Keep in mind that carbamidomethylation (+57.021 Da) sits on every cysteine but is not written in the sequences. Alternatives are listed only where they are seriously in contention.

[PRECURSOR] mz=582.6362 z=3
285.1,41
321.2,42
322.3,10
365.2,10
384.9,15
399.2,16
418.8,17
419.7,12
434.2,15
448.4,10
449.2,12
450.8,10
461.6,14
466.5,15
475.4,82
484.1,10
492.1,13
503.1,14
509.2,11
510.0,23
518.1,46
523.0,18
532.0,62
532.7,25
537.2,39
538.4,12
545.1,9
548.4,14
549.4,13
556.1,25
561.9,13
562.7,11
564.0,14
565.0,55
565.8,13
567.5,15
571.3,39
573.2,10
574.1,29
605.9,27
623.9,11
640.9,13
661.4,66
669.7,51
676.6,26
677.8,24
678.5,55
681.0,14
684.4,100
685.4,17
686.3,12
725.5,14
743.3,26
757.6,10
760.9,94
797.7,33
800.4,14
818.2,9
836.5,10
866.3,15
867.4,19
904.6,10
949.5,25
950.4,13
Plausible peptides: {"KSPYFVNLIM[+15.9949]AGFDK": "confident"}
PTMs: oxidation on M10
Chemical formula: C82H124N18O22S
Monoisotopic mass: 1744.8858 Da
Error: +0.5 ppm
Cleavages seen: 6 of 14
Protein match: Proteasome subunit beta (KP509_27G023100, A0A8T2REJ6)
Position in protein: 94-108
Taxon: Ceratopteris richardii
Precursor neutral mass: 1744.887 Da
Matched peaks: 684.4 is y6, 475.4 is b8++, 532.0 is b9++, 669.7 is b12++, 285.1 is a3, 537.2 is y5, 949.5 is b8, 685.4 is y6 13C, 418.8 is b7++, 399.2 is y7++, 466.5 is y4 or b8-H2O++, 800.4 is b14++ or y14-H2O++, 950.4 is b8 13C, 640.9 is b11++, 538.4 is y5 13C, 449.2 is y4-NH3, 836.5 is b7

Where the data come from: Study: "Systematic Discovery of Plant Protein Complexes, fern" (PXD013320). The material is from Ceratopteris richardii. Sample conditions: run type: fraction series; material: frond extract; extract: native extract, size exclusion chromatography. Proteins were cut into peptides with trypsin. Measurements were performed with Orbitrap Fusion as the instrument. MS2 resolution: low (0.5 m/z tolerance).